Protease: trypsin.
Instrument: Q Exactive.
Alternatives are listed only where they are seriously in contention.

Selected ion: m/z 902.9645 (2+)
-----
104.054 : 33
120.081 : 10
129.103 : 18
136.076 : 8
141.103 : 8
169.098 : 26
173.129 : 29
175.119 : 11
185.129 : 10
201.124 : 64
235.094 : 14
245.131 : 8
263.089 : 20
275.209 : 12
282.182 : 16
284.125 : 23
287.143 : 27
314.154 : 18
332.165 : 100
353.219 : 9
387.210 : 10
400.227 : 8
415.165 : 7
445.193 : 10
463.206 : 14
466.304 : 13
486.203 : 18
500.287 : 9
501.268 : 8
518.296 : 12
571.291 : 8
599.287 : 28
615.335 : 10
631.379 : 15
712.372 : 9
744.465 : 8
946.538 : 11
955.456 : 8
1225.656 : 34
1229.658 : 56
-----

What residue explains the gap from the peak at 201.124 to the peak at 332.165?
With a residue mass of 131.040, methionine (M) matches the gap of 131.041.

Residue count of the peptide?
It contains 16 residues.

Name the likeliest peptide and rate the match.
SLMMLPADMALIQDKK 90%

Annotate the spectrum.
275.209 -> y2, 518.296 -> y4, 631.379 -> y5, 744.465 -> y6, 946.538 -> y8, 1229.658 -> y11, 615.335 -> y11^2, 201.124 -> b2, 332.165 -> b3, 463.206 -> b4, 129.103 -> y1-H2O, 500.287 -> y4-H2O, 501.268 -> y4-NH3, 314.154 -> b3-H2O, 445.193 -> b4-H2O, 173.129 -> a2, 141.103 -> internal PA-CO, 169.098 -> internal PA, 185.129 -> internal AL, 235.094 -> internal MM-CO, 245.131 -> internal LM, 263.089 -> internal MM, 282.182 -> internal LPA, 284.125 -> internal PAD, 415.165 -> internal PADM, 486.203 -> internal PADMA, 599.287 -> internal PADMAL, 104.054 -> immonium M

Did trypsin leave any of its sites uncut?
1; cleavage was missed after K15.

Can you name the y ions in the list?
y2, y4, y5, y6, y8 and y11.

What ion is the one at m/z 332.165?
The ion at m/z 332.165 is b3, corresponding to the first 3 residues (SLM), charge 1+.